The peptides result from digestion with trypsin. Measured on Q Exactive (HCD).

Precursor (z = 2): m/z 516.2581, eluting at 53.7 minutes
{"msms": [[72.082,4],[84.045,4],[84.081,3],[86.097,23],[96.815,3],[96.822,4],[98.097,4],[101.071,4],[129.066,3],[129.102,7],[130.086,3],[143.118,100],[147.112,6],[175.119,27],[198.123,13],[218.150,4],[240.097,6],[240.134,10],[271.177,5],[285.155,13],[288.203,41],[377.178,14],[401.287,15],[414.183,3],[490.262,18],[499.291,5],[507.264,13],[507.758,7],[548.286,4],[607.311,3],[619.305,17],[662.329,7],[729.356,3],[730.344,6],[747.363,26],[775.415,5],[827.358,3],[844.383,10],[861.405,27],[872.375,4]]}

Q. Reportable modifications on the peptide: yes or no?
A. Yes, specifically carbamidomethylation on the N-terminus.

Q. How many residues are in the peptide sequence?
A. The peptide has 8 residues.

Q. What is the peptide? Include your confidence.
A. (cam)-LNQELSDR
Confidence: very likely, 85%
Alternative assignments: none of these - long shot, 15%

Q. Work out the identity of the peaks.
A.
| m/z | ion |
|---|---|
| 143.118 | a1 |
| 175.119 | y1 |
| 861.405 | y7 |
| 747.363 | y6 |
| 86.097 | Imm-L/I |
| 490.262 | y4 |
| 619.305 | y5 |
| 377.178 | y3 |
| 285.155 | b2 |
| 844.383 | y7-NH3 |
| 84.045 | Imm-E-H2O |
| 101.071 | Imm-Q |
| 729.356 | y6-H2O |

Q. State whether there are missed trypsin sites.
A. No missed sites.

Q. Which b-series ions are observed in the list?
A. b2.

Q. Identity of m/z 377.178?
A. At m/z 377.178: y3, corresponding to the last 3 residues (SDR), charge 1+.